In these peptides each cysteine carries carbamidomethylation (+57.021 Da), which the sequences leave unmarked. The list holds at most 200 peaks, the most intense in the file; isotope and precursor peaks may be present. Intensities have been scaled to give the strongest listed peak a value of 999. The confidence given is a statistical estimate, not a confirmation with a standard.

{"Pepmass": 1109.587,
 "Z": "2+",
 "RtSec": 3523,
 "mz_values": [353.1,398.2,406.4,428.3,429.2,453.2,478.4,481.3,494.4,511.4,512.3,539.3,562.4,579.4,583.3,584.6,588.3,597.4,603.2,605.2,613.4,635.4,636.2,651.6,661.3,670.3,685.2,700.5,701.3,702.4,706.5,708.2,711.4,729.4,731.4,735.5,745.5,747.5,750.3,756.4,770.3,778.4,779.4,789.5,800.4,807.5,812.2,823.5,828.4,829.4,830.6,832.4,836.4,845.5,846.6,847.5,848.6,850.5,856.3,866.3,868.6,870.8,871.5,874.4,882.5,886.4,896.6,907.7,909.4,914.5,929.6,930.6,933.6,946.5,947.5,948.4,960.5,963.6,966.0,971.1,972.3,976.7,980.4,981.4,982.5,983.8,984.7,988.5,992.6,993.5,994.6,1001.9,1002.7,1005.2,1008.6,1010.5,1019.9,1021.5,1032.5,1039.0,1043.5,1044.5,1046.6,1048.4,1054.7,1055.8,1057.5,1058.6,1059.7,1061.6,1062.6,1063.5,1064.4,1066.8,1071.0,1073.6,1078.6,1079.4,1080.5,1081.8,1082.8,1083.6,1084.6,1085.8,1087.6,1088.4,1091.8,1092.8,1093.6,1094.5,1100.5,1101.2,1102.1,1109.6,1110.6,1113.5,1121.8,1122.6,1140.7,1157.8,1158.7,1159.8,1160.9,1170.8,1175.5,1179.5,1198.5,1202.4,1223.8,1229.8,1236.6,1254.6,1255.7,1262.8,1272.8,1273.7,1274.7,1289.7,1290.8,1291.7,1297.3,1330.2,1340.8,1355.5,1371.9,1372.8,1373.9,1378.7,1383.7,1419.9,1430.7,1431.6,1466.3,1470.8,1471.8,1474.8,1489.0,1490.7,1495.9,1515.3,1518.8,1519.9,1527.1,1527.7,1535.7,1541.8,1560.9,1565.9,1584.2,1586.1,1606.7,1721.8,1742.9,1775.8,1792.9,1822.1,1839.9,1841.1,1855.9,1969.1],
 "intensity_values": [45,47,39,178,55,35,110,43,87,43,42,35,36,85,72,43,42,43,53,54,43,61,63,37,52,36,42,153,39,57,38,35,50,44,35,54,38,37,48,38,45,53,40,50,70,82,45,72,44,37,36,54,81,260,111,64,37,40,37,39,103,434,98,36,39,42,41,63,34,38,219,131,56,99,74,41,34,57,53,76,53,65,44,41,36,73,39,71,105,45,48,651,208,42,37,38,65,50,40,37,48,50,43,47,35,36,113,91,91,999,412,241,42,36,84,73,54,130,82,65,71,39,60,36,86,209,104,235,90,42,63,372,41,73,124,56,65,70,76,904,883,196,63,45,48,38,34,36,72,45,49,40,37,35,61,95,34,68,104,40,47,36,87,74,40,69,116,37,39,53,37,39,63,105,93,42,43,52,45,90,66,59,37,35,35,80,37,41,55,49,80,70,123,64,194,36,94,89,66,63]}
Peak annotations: y6 at 700.5; y10 at 1157.8; y10^2+ at 579.4; y12 +VD at 1371.9; y13 +V at 1470.8; y15^2+ +RL at 870.8; y17^2+ +FD at 1001.9; b5 at 635.4; b8 +LVV at 946.5; b9 +D at 1061.6; b11 +VE at 1289.7; b13 +TK at 1518.8; y14-H2O at 1565.9; b6-NH3 at 731.4; b12-H2O at 1372.8; b12-NH3 at 1373.9; y8 or b8-NH3 at 929.6; b8 isotope at 947.5; b9 isotope at 1062.6; y13 isotope at 1471.8; b13 isotope at 1519.9
Best hit: TDFDRLVVDVETKPSMLPR
Probability: 99%
PTMs: none
Formula: C97H160N26O31S
Matched intensity: 28%
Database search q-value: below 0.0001
Source protein: DNA-directed RNA polymerase subunit alpha (rpoA, U1ETJ2)
Protein positions: 187-205
Protein's organism: Cutibacterium granulosum
Neutral mass: 2217.159 Da
Stretches of unproven order: T1-D2, F3-D4, V10-E11, T12-K13, P14-R19

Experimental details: This sample is of Cutibacterium granulosum DSM 20700 origin. The proteins had been digested by trypsin. Recorded with CID fragmentation (instrument: Orbitrap Fusion Lumos). Fragments were measured at unit resolution, so match them within 0.5 m/z.